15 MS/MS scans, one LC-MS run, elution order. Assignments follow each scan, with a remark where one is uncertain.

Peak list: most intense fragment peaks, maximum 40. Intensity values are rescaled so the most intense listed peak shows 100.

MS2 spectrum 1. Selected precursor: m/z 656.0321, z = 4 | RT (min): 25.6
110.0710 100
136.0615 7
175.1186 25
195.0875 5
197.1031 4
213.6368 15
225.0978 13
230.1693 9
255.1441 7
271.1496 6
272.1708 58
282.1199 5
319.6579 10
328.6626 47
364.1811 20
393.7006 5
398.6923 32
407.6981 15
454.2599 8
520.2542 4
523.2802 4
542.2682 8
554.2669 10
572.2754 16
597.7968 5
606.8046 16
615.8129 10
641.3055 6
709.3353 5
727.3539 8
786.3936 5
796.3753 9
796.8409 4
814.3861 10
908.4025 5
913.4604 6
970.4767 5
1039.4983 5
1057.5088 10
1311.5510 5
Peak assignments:
175.1186	y1
272.1708	y2
454.2599	b2
271.1496	b3²⁺
328.6626	b4²⁺
727.3539	b5
364.1811	b5²⁺
814.3861	b6
407.6981	b6²⁺
913.4604	b7
970.4767	b8
1057.5088	b9
641.3055	b11²⁺
255.1441	y2-NH3
572.2754	y6-H3PO4
523.2802	b3-H2O
319.6579	b4-H2O²⁺
796.3753	b6-H2O
398.6923	b6-H2O²⁺
1039.4983	b9-H2O
520.2542	b9-H2O²⁺
786.3936	a6
195.0875	internal HG
197.1031	internal HS-CO
225.0978	internal HS
282.1199	internal GSH
110.0710	H immonium
230.1693	whole tag
Candidate: [+229.1629]-SHSDASVGSHSSTESEHGSSS[+79.9663]PR - good, 85% or [+229.1629]-SHSDASVGSHSSTESEHGS[+79.9663]SSPR - speculative, 5% or [+229.1629]-SHSDASVGSHSSTESEHGSS[+79.9663]SPR - speculative, 5%
Protein's organism: Homo sapiens
Neutral mass: 2620.099 Da

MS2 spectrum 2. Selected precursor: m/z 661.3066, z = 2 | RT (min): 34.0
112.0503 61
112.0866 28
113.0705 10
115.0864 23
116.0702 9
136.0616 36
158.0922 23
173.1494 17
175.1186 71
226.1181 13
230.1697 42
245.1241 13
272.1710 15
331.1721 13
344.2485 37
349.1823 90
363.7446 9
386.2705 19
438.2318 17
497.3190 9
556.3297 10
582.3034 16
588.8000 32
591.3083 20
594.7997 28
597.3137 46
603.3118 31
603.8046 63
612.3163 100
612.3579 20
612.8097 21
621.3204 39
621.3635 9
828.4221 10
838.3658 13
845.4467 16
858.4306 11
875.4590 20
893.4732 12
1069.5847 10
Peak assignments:
175.1186	y1
349.1823	y3
386.2705	b1
158.0922	y1-NH3
245.1241	y2-NH3
331.1721	y3-H2O
838.3658	y8-H3PO4
875.4590	b6-H3PO4
438.2318	b6-H3PO4²⁺
612.3163	parent-H3PO4²⁺
112.0866	R-NH3 immonium
230.1697	whole tag
Candidate: [+229.1629]-RASS[+79.9663]FDSSR - tentative, 60% or [+229.1629]-RAS[+79.9663]SFDSSR - speculative, 30%
Protein's organism: Homo sapiens
Neutral mass: 1320.599 Da

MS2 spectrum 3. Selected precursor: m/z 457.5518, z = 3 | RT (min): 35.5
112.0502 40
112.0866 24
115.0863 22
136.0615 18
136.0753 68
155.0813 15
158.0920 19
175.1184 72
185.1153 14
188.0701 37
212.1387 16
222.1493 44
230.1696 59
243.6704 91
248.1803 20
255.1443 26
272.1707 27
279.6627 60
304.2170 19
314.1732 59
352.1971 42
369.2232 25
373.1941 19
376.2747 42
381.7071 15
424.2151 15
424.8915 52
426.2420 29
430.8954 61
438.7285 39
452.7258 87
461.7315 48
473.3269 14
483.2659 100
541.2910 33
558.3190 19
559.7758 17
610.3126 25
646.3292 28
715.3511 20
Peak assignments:
175.1184	y1
272.1707	y2
369.2232	y3
185.1153	y3²⁺
426.2420	y4
483.2659	y5
646.3292	y6
222.1493	b2²⁺
558.3190	b3
279.6627	b3²⁺
158.0920	y1-NH3
255.1443	y2-NH3
352.1971	y3-NH3
715.3511	y7-H3PO4
541.2910	b3-NH3
314.1732	b4-H3PO4²⁺
424.2151	b6-H3PO4²⁺
452.7258	b7-H3PO4²⁺
424.8915	parent-H3PO4³⁺
155.0813	internal GP
112.0866	R-NH3 immonium
136.0753	Y immonium
230.1696	whole tag
Candidate: [+229.1629]-GRDS[+79.9663]YGGPPR - firm, 99%
Neutral mass: 1369.634 Da

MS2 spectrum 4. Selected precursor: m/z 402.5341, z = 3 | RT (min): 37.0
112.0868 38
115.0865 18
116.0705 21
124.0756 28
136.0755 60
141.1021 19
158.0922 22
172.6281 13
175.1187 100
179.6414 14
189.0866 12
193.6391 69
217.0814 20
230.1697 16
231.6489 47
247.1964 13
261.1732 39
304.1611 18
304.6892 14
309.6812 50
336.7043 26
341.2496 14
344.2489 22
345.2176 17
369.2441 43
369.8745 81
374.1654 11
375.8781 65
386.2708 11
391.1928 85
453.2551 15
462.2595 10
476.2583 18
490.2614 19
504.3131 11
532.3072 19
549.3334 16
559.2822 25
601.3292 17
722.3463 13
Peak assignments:
175.1187	y1
304.1611	y2
391.1928	y3
490.2614	y4
386.2708	b1
193.6391	b1²⁺
549.3334	b2
158.0922	y1-NH3
374.1654	y3-NH3
559.2822	y5-H3PO4
722.3463	y6-H3PO4
532.3072	b2-NH3
309.6812	b3-H3PO4²⁺
369.8745	parent-H3PO4³⁺
189.0866	internal SE-CO
217.0814	internal SE
112.0868	R-NH3 immonium
136.0755	Y immonium
230.1697	whole tag
Candidate: [+229.1629]-RYS[+79.9663]VSER - firm, 99%
Neutral mass: 1204.580 Da

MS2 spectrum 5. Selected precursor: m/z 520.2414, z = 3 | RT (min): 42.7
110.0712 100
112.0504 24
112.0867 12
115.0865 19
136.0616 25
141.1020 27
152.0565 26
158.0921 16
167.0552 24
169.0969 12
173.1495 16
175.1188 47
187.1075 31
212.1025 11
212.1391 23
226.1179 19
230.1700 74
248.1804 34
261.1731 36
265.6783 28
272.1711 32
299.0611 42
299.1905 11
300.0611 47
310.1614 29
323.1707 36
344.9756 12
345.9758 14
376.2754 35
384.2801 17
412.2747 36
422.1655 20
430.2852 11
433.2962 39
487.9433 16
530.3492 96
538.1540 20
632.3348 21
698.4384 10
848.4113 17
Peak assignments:
175.1188	y1
430.2852	b2
158.0921	y1-NH3
632.3348	y6-CH4SO
412.2747	b2-H2O
110.0712	H immonium
112.0867	R-NH3 immonium
230.1700	whole tag
Candidate: [+229.1629]-SLHS[+79.9663]ESSM[+15.9949]SLR - tentative, 40% or [+229.1629]-SLHSES[+79.9663]SM[+15.9949]SLR - speculative, 10% or another sequence or form - tentative, 50%
Neutral mass: 1557.702 Da

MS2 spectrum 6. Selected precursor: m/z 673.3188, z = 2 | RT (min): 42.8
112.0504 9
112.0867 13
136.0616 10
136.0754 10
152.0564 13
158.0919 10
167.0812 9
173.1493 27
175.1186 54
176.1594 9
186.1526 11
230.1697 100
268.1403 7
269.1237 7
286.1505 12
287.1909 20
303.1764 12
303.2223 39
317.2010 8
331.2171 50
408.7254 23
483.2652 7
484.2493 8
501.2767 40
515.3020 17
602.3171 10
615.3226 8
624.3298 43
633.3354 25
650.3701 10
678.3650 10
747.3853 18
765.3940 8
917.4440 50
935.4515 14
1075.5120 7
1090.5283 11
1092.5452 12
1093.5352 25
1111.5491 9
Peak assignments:
175.1186	y1
303.1764	y2
501.2767	y4
331.2171	b1
515.3020	b3
678.3650	b4
158.0919	y1-NH3
286.1505	y2-NH3
483.2652	y4-H2O
484.2493	y4-NH3
917.4440	y8-H3PO4
747.3853	b5-H3PO4
303.2223	a1
650.3701	a4
624.3298	parent-H3PO4²⁺
112.0867	R-NH3 immonium
136.0754	Y immonium
230.1697	whole tag
Candidate: [+229.1629]-TPSYS[+79.9663]PTQR - firm, 98%
Protein's organism: Homo sapiens
Neutral mass: 1344.623 Da

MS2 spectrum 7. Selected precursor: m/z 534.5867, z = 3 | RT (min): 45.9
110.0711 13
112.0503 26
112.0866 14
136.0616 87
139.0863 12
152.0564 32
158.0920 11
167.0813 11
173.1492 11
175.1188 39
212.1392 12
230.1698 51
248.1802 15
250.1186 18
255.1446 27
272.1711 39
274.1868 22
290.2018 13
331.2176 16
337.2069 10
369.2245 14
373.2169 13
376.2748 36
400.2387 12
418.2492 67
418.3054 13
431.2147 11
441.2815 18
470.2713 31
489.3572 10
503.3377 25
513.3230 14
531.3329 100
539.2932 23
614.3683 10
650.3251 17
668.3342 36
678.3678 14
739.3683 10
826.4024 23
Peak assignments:
175.1188	y1
272.1711	y2
373.2169	y3
470.2713	y4
331.2176	b1
418.2492	b2
531.3329	b3
678.3678	b4
158.0920	y1-NH3
255.1446	y2-NH3
539.2932	y5-H3PO4
668.3342	y6-H3PO4
739.3683	y7-H3PO4
826.4024	y8-H3PO4
400.2387	b2-H2O
513.3230	b3-H2O
614.3683	b4-CH4SO
503.3377	a3
112.0866	R-NH3 immonium
230.1698	whole tag
Candidate: [+229.1629]-TSLM[+15.9949]SAES[+79.9663]PTPR - firm, 98%
Protein's organism: Homo sapiens
Neutral mass: 1600.738 Da

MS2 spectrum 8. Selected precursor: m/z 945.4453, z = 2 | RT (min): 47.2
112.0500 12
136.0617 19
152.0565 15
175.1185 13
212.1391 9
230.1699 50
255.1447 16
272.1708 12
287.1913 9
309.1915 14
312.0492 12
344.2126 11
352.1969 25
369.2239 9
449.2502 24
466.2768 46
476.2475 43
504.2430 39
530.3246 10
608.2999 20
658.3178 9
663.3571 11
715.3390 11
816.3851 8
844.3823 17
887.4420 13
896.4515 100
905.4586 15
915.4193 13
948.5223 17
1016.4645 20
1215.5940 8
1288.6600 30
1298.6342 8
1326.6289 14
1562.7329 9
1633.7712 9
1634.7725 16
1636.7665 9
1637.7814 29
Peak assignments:
175.1185	y1
272.1708	y2
369.2239	y3
466.2768	y4
287.1913	b1
344.2126	b2
504.2430	b3
658.3178	b5
715.3390	b6
844.3823	b7
915.4193	b8
1016.4645	b9
255.1447	y2-NH3
352.1969	y3-NH3
449.2502	y4-NH3
663.3571	y6-H3PO4
948.5223	y9-H3PO4
1288.6600	y13-H3PO4
1326.6289	b12-H3PO4
476.2475	a3
816.3851	a7
896.4515	parent-H3PO4²⁺
230.1699	whole tag
Candidate: [+229.1629]-GGC[+57.0215]PGGEATLS[+79.9663]QPPPR - firm, 99%
Protein's organism: Homo sapiens
Neutral mass: 1888.876 Da

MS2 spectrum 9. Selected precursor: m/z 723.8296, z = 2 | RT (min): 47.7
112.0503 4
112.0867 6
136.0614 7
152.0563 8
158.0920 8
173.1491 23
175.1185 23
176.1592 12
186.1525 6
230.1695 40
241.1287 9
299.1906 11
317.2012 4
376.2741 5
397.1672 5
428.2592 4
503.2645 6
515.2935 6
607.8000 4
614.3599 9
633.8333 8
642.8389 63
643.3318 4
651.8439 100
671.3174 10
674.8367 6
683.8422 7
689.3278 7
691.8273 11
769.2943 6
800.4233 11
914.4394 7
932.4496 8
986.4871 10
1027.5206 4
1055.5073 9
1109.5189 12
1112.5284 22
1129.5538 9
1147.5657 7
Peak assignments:
175.1185	y1
317.2012	b1
503.2645	b3
689.3278	b5
158.0920	y1-NH3
428.2592	y4-CH4SO
671.3174	b5-H2O
914.4394	b8-H3PO4
1027.5206	b9-H3PO4
674.8367	parent-H3PO4²⁺
691.8273	parent-CH4SO²⁺
112.0867	R-NH3 immonium
230.1695	whole tag
Candidate: [+229.1629]-SGEGEVS[+79.9663]GLM[+15.9949]R - fair, 80% or [+229.1629]-S[+79.9663]GEGEVSGLM[+15.9949]R - speculative, 10%
Protein's organism: Homo sapiens
Neutral mass: 1445.645 Da

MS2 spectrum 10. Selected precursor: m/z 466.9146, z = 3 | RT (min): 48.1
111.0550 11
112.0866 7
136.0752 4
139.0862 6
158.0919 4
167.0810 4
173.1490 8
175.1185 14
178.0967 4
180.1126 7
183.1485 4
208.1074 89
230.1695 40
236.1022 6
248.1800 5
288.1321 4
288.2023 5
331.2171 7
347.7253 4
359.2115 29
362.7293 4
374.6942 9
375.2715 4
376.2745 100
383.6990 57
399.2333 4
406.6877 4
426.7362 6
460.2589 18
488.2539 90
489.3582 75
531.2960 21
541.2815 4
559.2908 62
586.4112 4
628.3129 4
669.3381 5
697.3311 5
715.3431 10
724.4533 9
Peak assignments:
376.2745	y1
489.3582	y2
586.4112	y3
359.2115	b1
488.2539	b2
559.2908	b3
541.2815	b3-H2O
628.3129	b4-H2O
715.3431	b5-H3PO4
331.2171	a1
460.2589	a2
531.2960	a3
230.1695	whole tag
Candidate: [+229.1629]-EEASS[+79.9663]PLK[+229.1629] - fair, 80% or [+229.1629]-EEAS[+79.9663]SPLK[+229.1629] - speculative, 15%
Protein's organism: Homo sapiens
Neutral mass: 1397.722 Da

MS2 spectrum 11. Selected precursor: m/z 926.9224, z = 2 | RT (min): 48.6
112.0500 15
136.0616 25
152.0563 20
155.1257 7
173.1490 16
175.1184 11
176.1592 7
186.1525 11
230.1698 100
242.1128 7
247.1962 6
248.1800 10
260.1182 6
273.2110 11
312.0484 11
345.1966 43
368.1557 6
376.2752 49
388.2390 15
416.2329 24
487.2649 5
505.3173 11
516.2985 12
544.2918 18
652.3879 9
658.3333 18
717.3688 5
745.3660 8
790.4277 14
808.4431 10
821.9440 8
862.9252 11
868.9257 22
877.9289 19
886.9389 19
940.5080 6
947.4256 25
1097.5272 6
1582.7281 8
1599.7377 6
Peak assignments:
376.2752	y1
505.3173	y2
652.3879	y3
345.1966	b1
416.2329	b2
544.2918	b3
658.3333	b4
745.3660	b5
947.4256	b7
808.4431	y5-H3PO4
1097.5272	y8-H3PO4
388.2390	a2
516.2985	a3
717.3688	a5
877.9289	parent-H3PO4²⁺
230.1698	whole tag
Candidate: [+229.1629]-DAQNSSDSS[+79.9663]FEK[+229.1629] - tentative, 55% or [+229.1629]-DAQNSSDS[+79.9663]SFEK[+229.1629] - tentative, 40%
Protein's organism: Homo sapiens
Neutral mass: 1851.830 Da

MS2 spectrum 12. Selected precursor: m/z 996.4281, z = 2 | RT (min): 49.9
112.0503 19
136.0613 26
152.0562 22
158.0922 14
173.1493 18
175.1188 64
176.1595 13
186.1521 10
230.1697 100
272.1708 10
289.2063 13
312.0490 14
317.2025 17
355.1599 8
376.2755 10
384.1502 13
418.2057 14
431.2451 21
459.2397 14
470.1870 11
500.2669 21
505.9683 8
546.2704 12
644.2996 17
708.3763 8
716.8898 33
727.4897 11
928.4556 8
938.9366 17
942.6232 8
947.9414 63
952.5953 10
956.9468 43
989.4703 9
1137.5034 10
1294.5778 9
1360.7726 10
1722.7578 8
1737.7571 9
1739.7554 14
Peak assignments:
175.1188	y1
418.2057	y3
644.2996	y5
317.2025	b1
431.2451	b2
158.0922	y1-NH3
500.2669	b3-H3PO4
1137.5034	b10-H3PO4
289.2063	a1
355.1599	internal PEQ
470.1870	internal PEQD
230.1697	whole tag
Candidate: [+229.1629]-SNS[+79.9663]TSSMSSGLPEQDR - tentative, 60% or [+229.1629]-SNSTS[+79.9663]SMSSGLPEQDR - speculative, 10% or [+229.1629]-SNST[+79.9663]SSMSSGLPEQDR - speculative, 10% or [+229.1629]-SNSTSS[+79.9663]MSSGLPEQDR - speculative, 5% or another sequence or form - speculative, 15%
Protein's organism: Homo sapiens
Neutral mass: 1990.842 Da

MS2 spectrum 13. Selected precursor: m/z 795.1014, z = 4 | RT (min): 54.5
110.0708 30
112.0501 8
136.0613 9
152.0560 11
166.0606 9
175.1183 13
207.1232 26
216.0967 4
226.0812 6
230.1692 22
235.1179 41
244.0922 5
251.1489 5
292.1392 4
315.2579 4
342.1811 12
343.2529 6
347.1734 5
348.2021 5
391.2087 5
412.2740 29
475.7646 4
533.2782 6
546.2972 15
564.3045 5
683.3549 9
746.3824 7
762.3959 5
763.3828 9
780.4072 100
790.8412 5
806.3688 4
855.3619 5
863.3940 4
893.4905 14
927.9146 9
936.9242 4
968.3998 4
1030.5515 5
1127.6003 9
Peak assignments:
175.1183	y1
546.2972	y5
683.3549	y6
342.1811	y6²⁺
780.4072	y7
893.4905	y8
1030.5515	y9
1127.6003	y10
564.3045	y10²⁺
343.2529	b1
762.3959	y7-H2O
763.3828	y7-NH3
412.2740	b2-H3PO4
855.3619	b13-H3PO4²⁺
315.2579	a1
790.8412	parent-NH3⁴⁺
207.1232	internal PH-CO
216.0967	internal SQ
226.0812	internal NE-H2O
235.1179	internal PH
244.0922	internal NE
251.1489	internal HL
292.1392	internal PHG
348.2021	internal PHL
391.2087	internal PHGV
110.0708	H immonium
230.1692	whole tag
Candidate: [+229.1629]-LS[+79.9663]PERSS[+79.9663]DSESNENEPHLPHGVSQR - speculative, 20% or [+229.1629]-LS[+79.9663]PERSSDS[+79.9663]ESNENEPHLPHGVSQR - speculative, 20% or [+229.1629]-LS[+79.9663]PERSSDSES[+79.9663]NENEPHLPHGVSQR - speculative, 20% or [+229.1629]-LS[+79.9663]PERS[+79.9663]SDSESNENEPHLPHGVSQR - speculative, 20% or another sequence or form - speculative, 20%
Protein's organism: Homo sapiens
Neutral mass: 3176.376 Da

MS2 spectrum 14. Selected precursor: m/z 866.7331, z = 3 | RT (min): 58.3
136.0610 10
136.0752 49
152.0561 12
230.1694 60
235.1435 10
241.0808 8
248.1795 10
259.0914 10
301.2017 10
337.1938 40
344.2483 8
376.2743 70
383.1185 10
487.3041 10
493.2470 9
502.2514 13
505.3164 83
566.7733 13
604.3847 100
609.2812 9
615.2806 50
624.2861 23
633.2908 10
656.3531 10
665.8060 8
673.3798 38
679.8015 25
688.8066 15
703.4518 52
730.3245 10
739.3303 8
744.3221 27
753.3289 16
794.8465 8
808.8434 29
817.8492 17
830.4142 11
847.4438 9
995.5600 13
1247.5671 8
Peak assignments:
376.2743	y1
505.3164	y2
604.3847	y3
703.4518	y4
995.5600	y6
673.3798	b4
337.1938	b4²⁺
847.4438	b6
487.3041	y2-H2O
656.3531	b4-NH3
830.4142	b6-NH3
502.2514	b8-H3PO4²⁺
566.7733	b9-H3PO4²⁺
1247.5671	b10-H3PO4
624.2861	b10-H3PO4²⁺
688.8066	b11-H3PO4²⁺
753.3289	b12-H3PO4²⁺
817.8492	b13-H3PO4²⁺
241.0808	internal EE-H2O
259.0914	internal EE
136.0752	Y immonium
230.1694	whole tag
Candidate: [+229.1629]-RTADSSSS[+79.9663]EDEEEYVVEK[+229.1629] - fair, 65% or [+229.1629]-RTADSSS[+79.9663]SEDEEEYVVEK[+229.1629] - speculative, 30%
Protein's organism: Homo sapiens
Neutral mass: 2597.177 Da

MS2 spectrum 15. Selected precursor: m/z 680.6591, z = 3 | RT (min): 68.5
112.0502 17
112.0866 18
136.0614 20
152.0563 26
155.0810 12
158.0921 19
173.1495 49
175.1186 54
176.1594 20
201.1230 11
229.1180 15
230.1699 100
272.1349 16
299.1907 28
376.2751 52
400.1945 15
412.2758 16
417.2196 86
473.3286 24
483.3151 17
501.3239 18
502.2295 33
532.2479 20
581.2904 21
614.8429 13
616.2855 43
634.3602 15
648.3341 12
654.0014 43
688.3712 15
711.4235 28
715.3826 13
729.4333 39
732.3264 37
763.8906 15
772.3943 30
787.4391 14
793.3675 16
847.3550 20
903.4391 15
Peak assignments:
175.1186	y1
417.2196	y3
532.2479	y4
732.3264	y6
847.3550	y7
502.2295	y8²⁺
616.2855	y10²⁺
581.2904	b3
158.0921	y1-NH3
272.1349	y2-NH3
400.1945	y3-NH3
412.2758	b2-H3PO4
483.3151	b3-H3PO4
711.4235	b5-H3PO4
112.0866	R-NH3 immonium
230.1699	whole tag
Candidate: [+229.1629]-S[+79.9663]LALDIDRDAEDQNR - firm, 99%
Protein's organism: Homo sapiens
Neutral mass: 2038.955 Da

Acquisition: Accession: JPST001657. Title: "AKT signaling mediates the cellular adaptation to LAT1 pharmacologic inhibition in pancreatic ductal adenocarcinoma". The origin of the sample is Homo sapiens. The digest was prepared with trypsin. Tandem mass spectra were obtained on Q Exactive.